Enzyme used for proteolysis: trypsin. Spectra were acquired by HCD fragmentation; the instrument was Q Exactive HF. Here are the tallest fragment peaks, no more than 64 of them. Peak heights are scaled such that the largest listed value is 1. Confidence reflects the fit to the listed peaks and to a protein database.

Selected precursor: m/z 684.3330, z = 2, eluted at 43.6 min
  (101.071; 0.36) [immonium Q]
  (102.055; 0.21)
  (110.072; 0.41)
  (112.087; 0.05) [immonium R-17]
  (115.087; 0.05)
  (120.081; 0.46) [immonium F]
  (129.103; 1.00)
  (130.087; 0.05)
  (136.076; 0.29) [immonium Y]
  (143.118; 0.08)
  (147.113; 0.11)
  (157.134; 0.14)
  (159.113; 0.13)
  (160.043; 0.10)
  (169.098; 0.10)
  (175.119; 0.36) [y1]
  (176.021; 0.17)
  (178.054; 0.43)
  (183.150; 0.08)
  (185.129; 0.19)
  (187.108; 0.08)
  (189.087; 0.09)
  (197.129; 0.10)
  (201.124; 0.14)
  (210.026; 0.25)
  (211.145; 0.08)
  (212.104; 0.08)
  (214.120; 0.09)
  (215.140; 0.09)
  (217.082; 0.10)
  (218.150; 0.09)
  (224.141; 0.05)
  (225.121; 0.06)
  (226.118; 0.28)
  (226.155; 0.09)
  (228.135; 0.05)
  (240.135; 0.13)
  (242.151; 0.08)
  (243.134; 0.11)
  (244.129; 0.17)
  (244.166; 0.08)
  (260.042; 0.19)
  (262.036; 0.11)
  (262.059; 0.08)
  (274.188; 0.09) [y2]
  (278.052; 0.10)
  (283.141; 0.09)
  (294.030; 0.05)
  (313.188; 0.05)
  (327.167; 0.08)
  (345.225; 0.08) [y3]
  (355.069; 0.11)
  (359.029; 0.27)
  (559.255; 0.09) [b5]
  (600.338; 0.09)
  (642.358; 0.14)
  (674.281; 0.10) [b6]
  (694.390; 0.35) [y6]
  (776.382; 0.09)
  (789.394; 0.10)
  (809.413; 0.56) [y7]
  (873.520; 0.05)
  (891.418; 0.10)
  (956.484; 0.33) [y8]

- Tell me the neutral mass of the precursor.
  Neutral mass = 2 × (m/z − 1.00728) = 1366.651 Da.

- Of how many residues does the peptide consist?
  12 residues in total.

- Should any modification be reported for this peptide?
  Yes, specifically cyclisation to pyroglutamate on the N-terminus.

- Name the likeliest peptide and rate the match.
  [-17.0265]-QGDKFDSVYAVR 99%

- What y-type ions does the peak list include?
  y1, y2, y3, y6, y7 and y8.